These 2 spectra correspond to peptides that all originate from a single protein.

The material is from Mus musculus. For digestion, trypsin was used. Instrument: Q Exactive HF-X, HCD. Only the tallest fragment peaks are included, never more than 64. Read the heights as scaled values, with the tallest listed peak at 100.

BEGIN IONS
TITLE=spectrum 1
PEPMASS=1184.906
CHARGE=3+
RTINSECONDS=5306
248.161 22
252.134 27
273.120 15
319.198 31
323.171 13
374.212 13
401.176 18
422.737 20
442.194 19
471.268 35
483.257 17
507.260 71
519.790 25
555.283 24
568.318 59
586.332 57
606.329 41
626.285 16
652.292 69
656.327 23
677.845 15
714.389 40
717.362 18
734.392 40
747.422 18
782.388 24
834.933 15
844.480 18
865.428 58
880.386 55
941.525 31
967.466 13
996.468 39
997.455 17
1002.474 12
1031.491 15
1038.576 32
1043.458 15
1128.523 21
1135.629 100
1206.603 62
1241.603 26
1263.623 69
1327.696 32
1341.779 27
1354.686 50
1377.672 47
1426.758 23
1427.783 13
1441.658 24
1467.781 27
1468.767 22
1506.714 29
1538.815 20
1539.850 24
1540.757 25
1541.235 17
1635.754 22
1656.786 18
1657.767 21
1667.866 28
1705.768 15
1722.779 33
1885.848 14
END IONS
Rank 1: TPQDLTGKDGDLILAEYSEENGPLMMQVGMATK
Certainty: 0.99
Assignments: 248.161 y2, 319.198 y3, 507.260 y5, 606.329 y6, 734.392 y7, 865.428 y8, 996.468 y9, 1206.603 y11, 1263.623 y12, 1377.672 y13, 1506.714 y14, 1635.754 y15, 1722.779 y16, 1885.848 y17, 442.194 b4, 555.283 b5, 656.327 b6, 1128.523 b11, 1241.603 b12, 1354.686 b13, 677.845 b13 2+, 1467.781 b14, 1538.815 b15, 717.362 y7-NH3, 1705.768 y16-NH3

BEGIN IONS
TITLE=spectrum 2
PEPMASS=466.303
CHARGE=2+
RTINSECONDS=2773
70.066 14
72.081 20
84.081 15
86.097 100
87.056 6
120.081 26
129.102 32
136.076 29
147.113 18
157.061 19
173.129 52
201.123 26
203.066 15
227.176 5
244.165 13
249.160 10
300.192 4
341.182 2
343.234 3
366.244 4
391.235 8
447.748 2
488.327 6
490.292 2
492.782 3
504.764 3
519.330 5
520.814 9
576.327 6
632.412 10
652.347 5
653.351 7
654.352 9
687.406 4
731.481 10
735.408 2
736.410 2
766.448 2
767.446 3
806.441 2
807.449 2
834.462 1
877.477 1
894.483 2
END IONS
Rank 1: SLVLKFPK
Certainty: 0.99
Assignments: 147.113 y1, 244.165 y2, 391.235 y3, 519.330 y4, 632.412 y5, 731.481 y6, 366.244 y6 2+, 201.123 b2, 300.192 b3, 129.102 y1-H2O, 173.129 a2, 488.327 internal-VLKF, 70.066 P immonium, 72.081 V immonium, 84.081 K-NH3 immonium, 86.097 L/I immonium, 120.081 F immonium

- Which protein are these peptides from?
  Transcription initiation factor TFIID subunit 1 (Taf1, Q80UV9).